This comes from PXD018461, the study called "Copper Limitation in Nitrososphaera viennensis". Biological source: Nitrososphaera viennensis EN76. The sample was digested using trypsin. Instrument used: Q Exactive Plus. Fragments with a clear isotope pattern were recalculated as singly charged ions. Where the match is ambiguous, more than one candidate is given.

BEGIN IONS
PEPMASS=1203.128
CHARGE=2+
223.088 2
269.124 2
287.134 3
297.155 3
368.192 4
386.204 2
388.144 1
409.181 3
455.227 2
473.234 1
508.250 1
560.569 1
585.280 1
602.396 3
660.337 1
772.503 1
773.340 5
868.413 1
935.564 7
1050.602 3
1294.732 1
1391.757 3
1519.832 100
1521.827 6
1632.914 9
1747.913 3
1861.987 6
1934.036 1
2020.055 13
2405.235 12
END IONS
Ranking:
* GAASVSANDIPGAMIDYAVSLVRK - almost certain, 99%
Formula: C104H173N29O34S
Calculated monoisotopic mass: 2404.2420 Da
Matched intensity: 87%
Cleavages seen: 11 of 23
Protein: Lysine biosynthesis enzyme (lysX2, A0A060HKA9)
Location: 264-287
Measured neutral mass: 2404.241 Da
Order taken from the database: G1-S4, N8-D9, P11-A13, M14-I15, A18-V19, S20-K24
Labelled peaks:
269.124: b4-H2O+
287.134: b4+
368.192: b5-H2O+
386.204: b5+
388.144: SAND internal
455.227: b6-H2O+
473.234: b6+
602.396: y5+
772.503: y7+
773.340: b9+
868.413: b10-H2O+
935.564: y8+
1050.602: y9+
1294.732: y11+
1519.832: y14+
1632.914: y15+
1861.987: y17+
2020.055: y19+
2405.235: precursor+